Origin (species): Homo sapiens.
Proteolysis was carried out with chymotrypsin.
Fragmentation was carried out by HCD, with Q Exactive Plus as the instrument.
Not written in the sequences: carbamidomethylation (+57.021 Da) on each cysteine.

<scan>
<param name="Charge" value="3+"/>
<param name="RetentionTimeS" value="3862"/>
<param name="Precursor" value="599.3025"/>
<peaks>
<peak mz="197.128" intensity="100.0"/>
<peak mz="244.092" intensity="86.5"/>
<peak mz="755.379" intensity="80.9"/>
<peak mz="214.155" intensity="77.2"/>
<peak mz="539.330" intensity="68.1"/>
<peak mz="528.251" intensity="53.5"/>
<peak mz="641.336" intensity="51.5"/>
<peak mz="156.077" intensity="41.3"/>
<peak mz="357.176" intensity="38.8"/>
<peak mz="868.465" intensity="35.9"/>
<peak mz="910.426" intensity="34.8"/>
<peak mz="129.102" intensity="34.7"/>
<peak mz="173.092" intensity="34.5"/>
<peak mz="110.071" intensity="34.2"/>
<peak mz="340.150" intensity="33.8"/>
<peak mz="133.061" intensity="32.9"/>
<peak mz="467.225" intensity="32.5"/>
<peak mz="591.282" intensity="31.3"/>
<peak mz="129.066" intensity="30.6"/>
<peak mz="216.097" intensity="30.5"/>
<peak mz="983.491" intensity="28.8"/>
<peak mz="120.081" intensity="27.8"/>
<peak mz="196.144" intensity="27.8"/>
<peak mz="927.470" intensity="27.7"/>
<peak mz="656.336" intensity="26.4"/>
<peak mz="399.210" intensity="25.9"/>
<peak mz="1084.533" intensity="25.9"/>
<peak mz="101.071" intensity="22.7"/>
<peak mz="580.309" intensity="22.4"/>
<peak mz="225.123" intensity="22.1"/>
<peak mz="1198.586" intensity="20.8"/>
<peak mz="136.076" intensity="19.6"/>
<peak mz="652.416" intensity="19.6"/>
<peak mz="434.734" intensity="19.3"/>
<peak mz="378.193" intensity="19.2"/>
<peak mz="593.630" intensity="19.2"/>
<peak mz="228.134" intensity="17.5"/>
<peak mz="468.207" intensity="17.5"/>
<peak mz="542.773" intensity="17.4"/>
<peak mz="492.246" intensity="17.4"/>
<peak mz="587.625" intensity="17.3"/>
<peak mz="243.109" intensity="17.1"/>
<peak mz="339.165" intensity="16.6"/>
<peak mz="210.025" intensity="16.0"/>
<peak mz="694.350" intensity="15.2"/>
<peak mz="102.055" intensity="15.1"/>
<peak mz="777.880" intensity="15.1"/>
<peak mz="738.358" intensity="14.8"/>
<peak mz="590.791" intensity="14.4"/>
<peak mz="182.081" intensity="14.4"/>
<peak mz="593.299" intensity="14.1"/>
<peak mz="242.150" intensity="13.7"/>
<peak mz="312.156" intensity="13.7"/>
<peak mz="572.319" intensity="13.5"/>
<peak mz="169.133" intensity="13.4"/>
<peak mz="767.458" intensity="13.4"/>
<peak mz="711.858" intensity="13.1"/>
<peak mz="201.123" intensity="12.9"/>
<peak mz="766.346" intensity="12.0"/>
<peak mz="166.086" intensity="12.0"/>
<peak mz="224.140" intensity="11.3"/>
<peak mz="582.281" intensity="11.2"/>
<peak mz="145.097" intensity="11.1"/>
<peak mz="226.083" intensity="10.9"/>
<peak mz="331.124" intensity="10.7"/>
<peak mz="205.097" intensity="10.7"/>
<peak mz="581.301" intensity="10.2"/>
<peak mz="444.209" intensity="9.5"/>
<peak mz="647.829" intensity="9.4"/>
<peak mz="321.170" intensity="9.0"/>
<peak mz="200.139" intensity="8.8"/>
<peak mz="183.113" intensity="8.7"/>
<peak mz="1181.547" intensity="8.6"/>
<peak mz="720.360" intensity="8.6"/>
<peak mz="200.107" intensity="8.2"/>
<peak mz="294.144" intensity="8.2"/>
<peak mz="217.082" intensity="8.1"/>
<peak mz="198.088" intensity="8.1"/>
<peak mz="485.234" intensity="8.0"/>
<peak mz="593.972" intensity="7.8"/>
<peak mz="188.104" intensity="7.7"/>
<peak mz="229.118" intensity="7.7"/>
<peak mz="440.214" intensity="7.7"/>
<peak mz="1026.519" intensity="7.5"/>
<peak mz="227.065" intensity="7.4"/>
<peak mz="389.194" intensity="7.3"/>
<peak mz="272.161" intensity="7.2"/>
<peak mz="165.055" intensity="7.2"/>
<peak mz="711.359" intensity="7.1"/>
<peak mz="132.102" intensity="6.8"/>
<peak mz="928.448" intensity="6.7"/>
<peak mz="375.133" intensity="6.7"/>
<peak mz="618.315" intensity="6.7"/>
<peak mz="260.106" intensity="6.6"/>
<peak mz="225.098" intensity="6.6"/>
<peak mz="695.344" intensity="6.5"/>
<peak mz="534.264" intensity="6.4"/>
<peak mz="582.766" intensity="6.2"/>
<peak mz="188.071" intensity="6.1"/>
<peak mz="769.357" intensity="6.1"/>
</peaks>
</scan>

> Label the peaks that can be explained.
156.08 = y1 | 243.11 = y2 | 399.21 = y3 | 200.11 = y3^2+ | 528.25 = y4 | 641.34 = y5 | 321.17 = y5^2+ | 755.38 = y6 | 378.19 = y6^2+ | 868.47 = y7 | 434.73 = y7^2+ | 983.49 = y8 | 492.25 = y8^2+ | 1084.53 = y9 | 542.77 = y9^2+ | 1198.59 = y10 | 656.34 = y11^2+ | 720.36 = y12^2+ | 777.88 = y13^2+ | 242.15 = b2 | 357.18 = b3 | 485.23 = b4 | 225.10 = y2-18 | 738.36 = y6-17 | 534.26 = y9-17^2+ | 1181.55 = y10-17 | 590.79 = y10-18^2+ | 591.28 = y10-17^2+ | 647.83 = y11-17^2+ | 711.36 = y12-18^2+ | 711.86 = y12-17^2+ | 769.36 = y13-17^2+ | 224.14 = b2-18 | 225.12 = b2-17 | 339.17 = b3-18 | 340.15 = b3-17 | 467.23 = b4-18 | 468.21 = b4-17 | 580.31 = b5-18 | 694.35 = b6-18 | 910.43 = b8-18 | 101.07 = a1 | 214.16 = a2 | 593.30 = parent-18^3+ | 593.63 = parent-17^3+ | 188.10 = int. NT-28 | 198.09 = int. NT-18 | 200.14 = int. IN-28 | 201.12 = int. ID-28 | 216.10 = int. NT | 217.08 = int. TD | 228.13 = int. IN | 229.12 = int. ID | 244.09 = int. DQ | 331.12 = int. NTD | 444.21 = int. INTD | 102.06 = imm(E) | 110.07 = imm(H)

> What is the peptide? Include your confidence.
{"QIDQINTDLNLERSH": "99%"}

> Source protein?
Myosin-9 (MYH9, P35579), residues 1758 to 1772.

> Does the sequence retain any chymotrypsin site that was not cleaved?
The peptide has 2, after L9 and L11.

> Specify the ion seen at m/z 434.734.
Peak m/z 434.734 -> y7^2+: the last 7 residues (LNLERSH), charge 2+.